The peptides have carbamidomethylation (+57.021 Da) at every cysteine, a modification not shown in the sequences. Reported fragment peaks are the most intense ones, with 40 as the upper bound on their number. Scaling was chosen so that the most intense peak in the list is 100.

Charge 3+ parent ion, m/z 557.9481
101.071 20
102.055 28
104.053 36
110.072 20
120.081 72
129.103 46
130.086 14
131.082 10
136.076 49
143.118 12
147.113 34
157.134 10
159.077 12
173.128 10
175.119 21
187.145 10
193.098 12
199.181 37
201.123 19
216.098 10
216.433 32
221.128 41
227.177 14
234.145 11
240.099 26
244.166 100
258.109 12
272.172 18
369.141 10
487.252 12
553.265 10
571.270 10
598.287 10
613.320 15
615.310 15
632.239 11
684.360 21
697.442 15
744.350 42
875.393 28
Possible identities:
- LLEQEALMEQQDPK, 99%
PTMs: none
Calculated mass: 1670.8185 Da
Share of listed intensity explained: 55%
Protein match: Formin-like protein 2 (FMNL2, Q96PY5)
Precursor neutral mass: 1670.822 Da
Order taken from the database: E3-E5, Q11-D12
Peaks accounted for:
y2 244.166
y1-H2O 129.103
y6 744.350
a2 199.181
M immonium 104.053
y1 147.113
E immonium 102.055
y7 875.393
EQ-H2O internal 240.099
b6 684.360
Q immonium 101.071
y5 615.310
b5 613.320
b2 227.177
y1-NH3 130.086
y4 487.252
EQ internal 258.109
y5-NH3 598.287

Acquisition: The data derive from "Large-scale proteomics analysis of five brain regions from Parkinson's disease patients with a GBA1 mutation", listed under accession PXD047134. The sample was taken from Homo sapiens. Conditions of this sample: material: brain tissue; clinical group: control. Protein digestion was performed with trypsin. Spectra were recorded on Q Exactive HF using HCD fragmentation.